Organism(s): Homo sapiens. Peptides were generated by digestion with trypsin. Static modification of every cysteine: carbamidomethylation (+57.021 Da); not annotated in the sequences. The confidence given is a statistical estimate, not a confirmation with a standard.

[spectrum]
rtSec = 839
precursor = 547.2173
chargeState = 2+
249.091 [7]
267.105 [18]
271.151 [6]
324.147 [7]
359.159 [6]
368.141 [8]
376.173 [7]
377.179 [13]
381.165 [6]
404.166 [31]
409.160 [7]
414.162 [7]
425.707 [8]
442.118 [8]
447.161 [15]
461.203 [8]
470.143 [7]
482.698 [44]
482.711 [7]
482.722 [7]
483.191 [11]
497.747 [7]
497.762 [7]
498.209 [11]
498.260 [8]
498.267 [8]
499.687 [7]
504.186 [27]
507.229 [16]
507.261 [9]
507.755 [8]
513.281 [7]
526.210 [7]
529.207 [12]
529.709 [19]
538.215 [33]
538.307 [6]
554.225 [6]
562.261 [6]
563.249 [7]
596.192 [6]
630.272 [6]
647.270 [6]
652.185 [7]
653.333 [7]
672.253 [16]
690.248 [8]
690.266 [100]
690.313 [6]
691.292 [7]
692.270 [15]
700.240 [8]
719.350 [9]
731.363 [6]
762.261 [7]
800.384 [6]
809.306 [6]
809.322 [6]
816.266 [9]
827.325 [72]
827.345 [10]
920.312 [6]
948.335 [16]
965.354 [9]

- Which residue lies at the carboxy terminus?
  Lysine, i.e. K.

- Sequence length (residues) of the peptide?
  Its length is 8 residues.

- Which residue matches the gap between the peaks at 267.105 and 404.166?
  Difference 137.061, in line with histidine (H) (residue mass 137.059).

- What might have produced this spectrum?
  {"(ac)-SHHWGY(ph)GK": "very high, 99%"}

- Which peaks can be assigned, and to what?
  267.105 → b2
324.147 → internal HW
376.173 → a3
381.165 → internal HWG
404.166 → b3
414.162 → y6 2+
447.161 → y3
461.203 → internal HHW
482.698 → y7 2+
504.186 → y4
538.215 → precursor-H2O 2+
647.270 → b5
690.266 → y5
827.325 → y6